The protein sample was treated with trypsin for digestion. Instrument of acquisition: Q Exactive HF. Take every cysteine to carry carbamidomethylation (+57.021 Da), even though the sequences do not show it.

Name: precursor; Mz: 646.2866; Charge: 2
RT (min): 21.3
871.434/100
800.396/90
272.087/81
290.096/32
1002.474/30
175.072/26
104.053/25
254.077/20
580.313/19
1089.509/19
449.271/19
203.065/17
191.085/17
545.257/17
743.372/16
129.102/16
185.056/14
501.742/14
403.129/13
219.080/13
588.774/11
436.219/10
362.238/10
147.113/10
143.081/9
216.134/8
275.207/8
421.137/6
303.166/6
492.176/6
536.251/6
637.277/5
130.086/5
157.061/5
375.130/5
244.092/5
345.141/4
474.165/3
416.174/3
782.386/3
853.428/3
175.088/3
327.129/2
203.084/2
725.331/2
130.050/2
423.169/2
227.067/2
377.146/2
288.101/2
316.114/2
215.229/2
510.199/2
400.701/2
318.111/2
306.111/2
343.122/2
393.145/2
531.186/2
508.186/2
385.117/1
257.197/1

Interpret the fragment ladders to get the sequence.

Precursor: m/z 646.2866; charge: 2+; neutral mass: 1290.559 Da.

y series (read from the C-terminus; start 19.018, water plus a proton):
y1 147.113: +128.095 = K
y2 275.207: +128.094 = K
y3 362.238: +87.031 = S
y4 449.271: +87.033 = S
y5 580.313: +131.042 = M
y6 743.372: +163.059 = Y
y7 800.396: +57.024 = G
y8 871.434: +71.038 = A
y9 1002.474: +131.040 = M
y10 1089.509: +87.035 = S
Delta mass, final y ion to intact peptide (MH+): 202.06 = maybe D + S; order not shown

b series, N-terminal end first, starting from the mass of a proton (1.007):
b2 203.065: +202.058 = maybe A + M, or D + S; order not shown
b3 290.096: +87.031 = S
b4 421.137: +131.041 = M
b5 492.176: +71.039 = A

These steps get as far as [202.058 Da]SMAGYMSSKK, leaving the gaps open.

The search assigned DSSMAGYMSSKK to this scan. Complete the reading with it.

DS weighs 202.059, for the gap of 202.058.
Whole peptide: calculated 1290.558 Da, measured 1290.559.

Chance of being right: 99%
Assignments:
  147.11 y1
  275.21 y2
  362.24 y3
  449.27 y4
  580.31 y5
  743.37 y6
  800.40 y7
  400.70 y7^2
  871.43 y8
  436.22 y8^2
  1002.47 y9
  501.74 y9^2
  1089.51 y10
  545.26 y10^2
  588.77 y11^2
  203.07 b2
  290.10 b3
  421.14 b4
  492.18 b5
  129.10 y1-H2O
  130.09 y1-NH3
  257.20 y2-H2O
  782.39 y7-H2O
  853.43 y8-H2O
  536.25 y10-H2O^2
  185.06 b2-H2O
  272.09 b3-H2O
  403.13 b4-H2O
  474.17 b5-H2O
  531.19 b6-H2O
  175.07 a2
  393.15 a4
  637.28 precursor-H2O^2
  175.09 int(MA-CO)
  191.09 int(SM-CO)
  203.08 int(MA)
  216.13 int(SK)
  219.08 int(SM)
  288.10 int(SSM-H2O)
  303.17 int(SSK)
  306.11 int(SSM)
  377.15 int(SSMA)
  423.17 int(MAGY)
  104.05 imm M